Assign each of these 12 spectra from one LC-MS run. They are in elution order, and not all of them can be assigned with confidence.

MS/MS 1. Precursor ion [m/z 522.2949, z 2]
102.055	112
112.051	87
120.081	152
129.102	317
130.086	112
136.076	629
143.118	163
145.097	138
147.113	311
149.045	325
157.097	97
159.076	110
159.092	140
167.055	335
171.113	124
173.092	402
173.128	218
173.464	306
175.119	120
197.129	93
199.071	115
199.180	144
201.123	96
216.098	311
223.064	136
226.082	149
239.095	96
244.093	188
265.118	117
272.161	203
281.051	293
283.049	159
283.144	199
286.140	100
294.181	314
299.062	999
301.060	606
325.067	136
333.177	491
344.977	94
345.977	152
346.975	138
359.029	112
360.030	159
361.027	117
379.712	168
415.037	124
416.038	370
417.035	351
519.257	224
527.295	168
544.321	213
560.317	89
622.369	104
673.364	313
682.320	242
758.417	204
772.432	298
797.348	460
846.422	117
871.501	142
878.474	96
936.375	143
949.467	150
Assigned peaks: 175.119 y1 +R; 544.321 y5; 673.364 y6 +E; 772.432 y7 +V; 871.501 y8 +V; 173.092 b2 +TA; 272.161 b3 +V; 527.295 y5-NH3; 145.097 a2; 102.055 imm E
Best match: TAVVEGLAQR, probability 0.80 / anything else, probability 0.20
Neutral mass: 1042.575 Da

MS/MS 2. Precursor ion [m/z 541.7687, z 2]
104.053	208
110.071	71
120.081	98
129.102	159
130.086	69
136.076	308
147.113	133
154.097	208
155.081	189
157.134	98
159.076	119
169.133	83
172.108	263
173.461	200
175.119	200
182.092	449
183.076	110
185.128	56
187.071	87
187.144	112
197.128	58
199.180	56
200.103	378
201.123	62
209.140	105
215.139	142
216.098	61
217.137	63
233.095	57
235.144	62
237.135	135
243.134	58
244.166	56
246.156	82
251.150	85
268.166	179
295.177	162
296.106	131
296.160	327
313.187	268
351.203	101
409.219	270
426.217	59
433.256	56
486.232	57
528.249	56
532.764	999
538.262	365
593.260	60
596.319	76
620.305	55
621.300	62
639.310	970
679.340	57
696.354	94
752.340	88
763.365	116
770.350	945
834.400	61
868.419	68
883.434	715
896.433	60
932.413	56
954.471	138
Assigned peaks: none made
Best match: no peptide assigned
Neutral mass: 1081.523 Da

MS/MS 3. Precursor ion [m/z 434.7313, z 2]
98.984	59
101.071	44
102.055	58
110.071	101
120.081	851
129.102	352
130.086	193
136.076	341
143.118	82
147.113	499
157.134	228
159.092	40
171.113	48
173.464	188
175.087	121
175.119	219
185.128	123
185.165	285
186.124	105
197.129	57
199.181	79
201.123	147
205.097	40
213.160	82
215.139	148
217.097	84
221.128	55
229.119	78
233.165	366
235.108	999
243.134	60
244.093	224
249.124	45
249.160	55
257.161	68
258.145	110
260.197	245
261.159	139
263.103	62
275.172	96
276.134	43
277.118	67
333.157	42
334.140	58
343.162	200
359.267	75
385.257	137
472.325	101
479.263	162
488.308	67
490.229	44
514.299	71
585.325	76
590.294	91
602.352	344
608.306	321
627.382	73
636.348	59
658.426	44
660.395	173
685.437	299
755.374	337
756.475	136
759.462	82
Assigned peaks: none made
Best match: not identified
Neutral mass: 867.448 Da

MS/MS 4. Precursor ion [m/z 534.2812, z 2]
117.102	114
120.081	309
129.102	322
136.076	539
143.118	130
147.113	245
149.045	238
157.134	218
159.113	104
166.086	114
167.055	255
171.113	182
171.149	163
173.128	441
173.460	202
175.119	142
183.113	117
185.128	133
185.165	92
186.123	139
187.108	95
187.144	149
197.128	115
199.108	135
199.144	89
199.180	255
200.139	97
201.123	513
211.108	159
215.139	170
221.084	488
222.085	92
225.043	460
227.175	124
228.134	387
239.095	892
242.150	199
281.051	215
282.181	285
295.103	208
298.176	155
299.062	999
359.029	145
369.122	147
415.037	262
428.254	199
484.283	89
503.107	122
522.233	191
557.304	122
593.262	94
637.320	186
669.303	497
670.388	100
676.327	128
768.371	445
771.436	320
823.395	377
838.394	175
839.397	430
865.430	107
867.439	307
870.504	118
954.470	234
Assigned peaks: 147.113 y1 +K; 522.233 y4 +C[Carbamidomethyl]NT; 669.303 y5 +F; 768.371 y6 +V; 867.439 y7 +V; 954.470 y8 +S; 201.123 b2 +LS; 129.102 y1-H2O; 183.113 b2-H2O; 282.181 b3-H2O; 173.128 a2; 120.081 imm F
Best match: LSVVFC[Carbamidomethyl]NTK, probability 0.98
Modified residues: carbamidomethylation on C6
Neutral mass: 1066.548 Da
Residues the ladder does not order: C6-T8

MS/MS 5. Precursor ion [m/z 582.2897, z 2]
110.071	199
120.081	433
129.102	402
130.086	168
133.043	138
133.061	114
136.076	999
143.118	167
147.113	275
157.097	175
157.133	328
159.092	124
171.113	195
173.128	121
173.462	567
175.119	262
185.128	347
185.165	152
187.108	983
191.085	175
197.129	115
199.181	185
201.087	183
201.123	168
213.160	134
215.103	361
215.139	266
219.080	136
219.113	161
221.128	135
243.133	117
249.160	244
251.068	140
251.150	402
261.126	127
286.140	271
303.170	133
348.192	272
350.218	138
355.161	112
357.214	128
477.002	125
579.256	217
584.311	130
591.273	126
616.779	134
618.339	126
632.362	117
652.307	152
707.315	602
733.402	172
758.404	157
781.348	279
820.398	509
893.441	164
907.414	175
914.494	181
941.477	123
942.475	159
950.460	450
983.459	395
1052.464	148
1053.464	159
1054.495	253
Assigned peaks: none made
Best match: not identified
Neutral mass: 1162.565 Da

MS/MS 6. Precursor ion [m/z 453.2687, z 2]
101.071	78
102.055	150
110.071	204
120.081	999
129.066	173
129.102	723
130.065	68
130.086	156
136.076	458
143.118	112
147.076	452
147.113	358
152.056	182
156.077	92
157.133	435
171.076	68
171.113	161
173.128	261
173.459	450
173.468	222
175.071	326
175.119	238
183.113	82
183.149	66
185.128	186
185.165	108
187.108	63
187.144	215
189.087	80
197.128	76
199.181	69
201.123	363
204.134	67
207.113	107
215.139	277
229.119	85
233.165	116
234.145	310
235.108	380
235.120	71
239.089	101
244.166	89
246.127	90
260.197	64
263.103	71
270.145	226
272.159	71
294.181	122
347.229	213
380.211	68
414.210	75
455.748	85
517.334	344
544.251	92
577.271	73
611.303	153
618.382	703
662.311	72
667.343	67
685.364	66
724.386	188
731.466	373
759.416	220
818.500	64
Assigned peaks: 147.113 y1 +K; 234.145 y2 +S; 347.229 y3 +L; 517.334 y5 +GI; 618.382 y6 +T; 731.466 y7 +L; 818.500 y8 +S; 175.071 b2 +SS; 129.102 y1-H2O; 130.086 y1-NH3; 270.145 b3-H2O; 147.076 a2; 272.159 internal LTG
Best match: SSLTGILSK, probability 0.98
Modified residues: none
Neutral mass: 904.523 Da
Residues the ladder does not order: G5-I6

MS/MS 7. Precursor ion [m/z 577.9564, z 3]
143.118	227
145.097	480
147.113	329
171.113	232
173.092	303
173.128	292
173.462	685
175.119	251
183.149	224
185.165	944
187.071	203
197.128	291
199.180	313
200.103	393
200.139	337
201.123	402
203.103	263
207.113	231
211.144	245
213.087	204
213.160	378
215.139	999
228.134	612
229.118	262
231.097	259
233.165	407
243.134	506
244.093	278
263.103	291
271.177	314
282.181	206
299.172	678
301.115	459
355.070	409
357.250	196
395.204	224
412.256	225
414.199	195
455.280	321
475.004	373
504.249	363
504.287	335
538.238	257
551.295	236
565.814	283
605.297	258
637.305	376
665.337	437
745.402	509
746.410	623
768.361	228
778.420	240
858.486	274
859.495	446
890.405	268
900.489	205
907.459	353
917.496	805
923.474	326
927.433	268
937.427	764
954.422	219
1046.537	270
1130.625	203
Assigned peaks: 147.113 y1 +K; 357.250 y3 +PL; 1130.625 y10; 565.814 y10²⁺; 173.092 b2 +TA; 145.097 a2
Best match: TANEGEPDPVDHLPLK, probability 0.35 / anything else, probability 0.65
Neutral mass: 1730.847 Da

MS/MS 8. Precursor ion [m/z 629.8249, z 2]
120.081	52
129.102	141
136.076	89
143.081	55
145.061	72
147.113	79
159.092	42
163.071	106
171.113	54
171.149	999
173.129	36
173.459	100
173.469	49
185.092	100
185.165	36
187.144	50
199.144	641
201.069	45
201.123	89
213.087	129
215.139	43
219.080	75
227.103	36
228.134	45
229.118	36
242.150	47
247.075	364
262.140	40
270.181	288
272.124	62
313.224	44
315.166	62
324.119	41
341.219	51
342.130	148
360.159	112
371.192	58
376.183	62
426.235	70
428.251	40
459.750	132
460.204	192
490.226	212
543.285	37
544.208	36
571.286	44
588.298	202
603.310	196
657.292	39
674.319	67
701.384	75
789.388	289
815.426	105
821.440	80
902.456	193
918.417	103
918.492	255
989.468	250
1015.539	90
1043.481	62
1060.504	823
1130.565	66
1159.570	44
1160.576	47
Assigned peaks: none made
Best match: none found
Neutral mass: 1257.635 Da

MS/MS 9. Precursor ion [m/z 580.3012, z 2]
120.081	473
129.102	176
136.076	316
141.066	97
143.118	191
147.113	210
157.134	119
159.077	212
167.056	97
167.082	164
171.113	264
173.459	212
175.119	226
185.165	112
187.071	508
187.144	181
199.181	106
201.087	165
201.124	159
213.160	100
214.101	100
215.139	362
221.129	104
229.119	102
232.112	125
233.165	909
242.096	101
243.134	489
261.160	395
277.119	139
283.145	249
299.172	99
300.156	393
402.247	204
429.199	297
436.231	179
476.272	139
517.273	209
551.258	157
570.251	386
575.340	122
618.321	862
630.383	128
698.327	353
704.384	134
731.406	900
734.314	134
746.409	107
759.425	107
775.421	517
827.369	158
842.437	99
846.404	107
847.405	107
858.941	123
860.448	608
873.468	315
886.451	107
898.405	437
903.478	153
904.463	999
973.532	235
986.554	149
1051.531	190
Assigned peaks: 175.119 y1 +R; 402.247 y3 +LN; 517.273 y4 +D; 618.321 y5 +T; 731.406 y6 +I; 860.448 y7 +E; 973.532 y8 +L; 187.071 b2 +GE; 300.156 b3 +L; 429.199 b4 +E; 842.437 y7-H2O; 159.077 a2
Best match: GELEITDLNR, probability 0.98
Modified residues: none
Neutral mass: 1158.588 Da
Residues the ladder does not order: G1-E2, L8-N9
Probably mixed in: QMAEFDNFR (2+, m/z 579.26): 436.231 y3; 551.258 y4; 698.327 y5; 827.369 y6; 898.405 y7

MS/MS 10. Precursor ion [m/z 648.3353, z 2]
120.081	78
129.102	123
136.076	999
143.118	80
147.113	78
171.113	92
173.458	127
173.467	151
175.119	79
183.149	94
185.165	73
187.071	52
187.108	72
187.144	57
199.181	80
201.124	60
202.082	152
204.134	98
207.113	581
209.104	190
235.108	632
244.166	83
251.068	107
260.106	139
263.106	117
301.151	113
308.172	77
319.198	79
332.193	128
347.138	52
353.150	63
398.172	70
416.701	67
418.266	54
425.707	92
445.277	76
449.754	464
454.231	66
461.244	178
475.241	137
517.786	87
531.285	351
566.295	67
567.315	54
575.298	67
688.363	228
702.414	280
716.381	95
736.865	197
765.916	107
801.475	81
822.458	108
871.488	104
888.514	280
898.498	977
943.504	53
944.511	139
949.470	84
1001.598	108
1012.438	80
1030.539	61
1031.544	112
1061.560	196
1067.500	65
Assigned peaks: none made
Best match: unassigned
Neutral mass: 1294.656 Da

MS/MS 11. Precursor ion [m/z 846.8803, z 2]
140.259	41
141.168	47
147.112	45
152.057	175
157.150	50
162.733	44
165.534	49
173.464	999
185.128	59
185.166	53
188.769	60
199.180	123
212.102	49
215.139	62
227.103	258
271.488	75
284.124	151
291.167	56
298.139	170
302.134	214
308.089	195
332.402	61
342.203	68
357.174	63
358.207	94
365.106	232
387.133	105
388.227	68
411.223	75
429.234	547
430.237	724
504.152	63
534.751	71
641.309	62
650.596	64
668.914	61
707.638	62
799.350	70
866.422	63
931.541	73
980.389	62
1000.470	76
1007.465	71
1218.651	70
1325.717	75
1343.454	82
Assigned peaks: none made
Best match: not identified
Neutral mass: 1691.746 Da

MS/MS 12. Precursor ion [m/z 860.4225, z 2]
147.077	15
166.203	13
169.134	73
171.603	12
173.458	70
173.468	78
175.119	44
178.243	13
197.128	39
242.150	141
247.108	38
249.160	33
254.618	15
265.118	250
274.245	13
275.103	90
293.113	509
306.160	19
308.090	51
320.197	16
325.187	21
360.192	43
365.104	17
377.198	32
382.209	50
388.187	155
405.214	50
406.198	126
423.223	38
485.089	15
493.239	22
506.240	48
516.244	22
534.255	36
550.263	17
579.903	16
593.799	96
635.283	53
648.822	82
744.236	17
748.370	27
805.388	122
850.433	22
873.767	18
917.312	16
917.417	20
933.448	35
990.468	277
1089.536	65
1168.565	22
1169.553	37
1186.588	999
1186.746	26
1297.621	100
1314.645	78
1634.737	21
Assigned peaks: none made
Best match: none found
Neutral mass: 1718.830 Da

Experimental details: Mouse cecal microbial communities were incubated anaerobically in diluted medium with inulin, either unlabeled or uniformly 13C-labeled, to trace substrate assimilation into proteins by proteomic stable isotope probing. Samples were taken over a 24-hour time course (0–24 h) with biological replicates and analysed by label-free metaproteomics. Cecal microbial cells incubated anaerobically at 37 °C in 10-fold diluted Gifu medium with 4 g/l inulin or U-13C-inulin; proteins trypsin-digested; label-free DDA LC-MS/MS on Orbitrap Fusion. enzyme=trypsin. Fragmentation: HCD; instrument: Orbitrap Fusion.